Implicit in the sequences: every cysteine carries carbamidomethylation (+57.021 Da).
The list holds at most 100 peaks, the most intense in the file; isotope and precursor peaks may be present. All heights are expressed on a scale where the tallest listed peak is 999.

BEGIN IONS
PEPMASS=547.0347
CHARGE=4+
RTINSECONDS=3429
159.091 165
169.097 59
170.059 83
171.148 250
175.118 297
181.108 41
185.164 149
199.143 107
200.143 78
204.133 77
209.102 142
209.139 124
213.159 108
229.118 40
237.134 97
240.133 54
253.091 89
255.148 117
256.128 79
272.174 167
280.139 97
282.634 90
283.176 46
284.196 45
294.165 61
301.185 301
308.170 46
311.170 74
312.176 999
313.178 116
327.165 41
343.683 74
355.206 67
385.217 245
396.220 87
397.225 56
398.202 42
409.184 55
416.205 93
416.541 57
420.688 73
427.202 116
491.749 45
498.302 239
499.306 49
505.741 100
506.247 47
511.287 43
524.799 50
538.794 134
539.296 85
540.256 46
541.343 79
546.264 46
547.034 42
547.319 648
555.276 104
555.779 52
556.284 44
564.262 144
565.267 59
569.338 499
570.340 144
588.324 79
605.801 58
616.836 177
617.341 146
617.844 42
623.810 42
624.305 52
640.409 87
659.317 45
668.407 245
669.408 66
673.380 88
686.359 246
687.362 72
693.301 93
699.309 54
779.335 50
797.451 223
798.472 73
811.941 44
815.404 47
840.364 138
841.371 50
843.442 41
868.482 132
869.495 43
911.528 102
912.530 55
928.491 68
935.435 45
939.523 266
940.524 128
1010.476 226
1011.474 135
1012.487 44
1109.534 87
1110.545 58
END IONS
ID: RLDLAVEAAHVGIFEHDHR (99%)
Molecular formula: C96H149N31O28 | Theoretical neutral mass: 2184.1188 Da | Precursor mass error: -4.2 ppm | Cleavages seen: 16 of 18 | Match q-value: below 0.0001 | Protein's organism: Nitrospira moscoviensis | Neutral mass: 2184.110 Da
Peak annotations: 175.118 y1; 312.176 y2; 427.202 y3; 564.262 y4; 282.634 y4++; 693.301 y5; 840.364 y6; 420.688 y6++; 1010.476 y8; 505.741 y8++; 1109.534 y9; 555.276 y9++; 623.810 y10++; 416.205 y10+++; 659.317 y11++; 385.217 b3; 498.302 b4; 569.338 b5; 668.407 b6; 797.451 b7; 868.482 b8; 939.523 b9; 538.794 b10++; 588.324 b11++; 616.836 b12++; 673.380 b13++; 294.165 y2-H2O; 935.435 y7-H2O; 541.343 a5; 640.409 a6; 911.528 a9; 547.034 precursor++++; 181.108 int AH-CO; 209.102 int AH; 209.139 int HV-CO; 229.118 int LD; 237.134 int HV; 253.091 int HD; 280.139 int AAH; 284.196 int LAV; 308.170 int AHV; 409.184 int EAAH; 313.178 y2 13C; 416.541 y10+++ 13C; 499.306 b4 13C; 506.247 y8++ 13C; 539.296 b10++ 13C; 555.779 y9++ 13C; 556.284 y9++ 13C2; 565.267 y4 13C; 570.340 b5 13C; 617.341 b12++ 13C; 617.844 b12++ 13C2; 669.408 b6 13C; 841.371 y6 13C; 912.530 a9 13C; 940.524 b9 13C; 1011.474 y8 13C; 1110.545 y9 13C

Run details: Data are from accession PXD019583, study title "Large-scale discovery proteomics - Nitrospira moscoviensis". Derived from Nitrospira moscoviensis. Sample conditions: run type: fraction series; strain: M-1; genome: NZ_CP011801.1; material: cells; medium: NOB mineral salts medium with nitrite; setting: membrane bioreactor, steady state; extract: soluble protein fraction, high pH reversed-phase fractionated; fraction: high pH fraction 6. Protease for the digest: trypsin. Analysis was carried out on Q Exactive.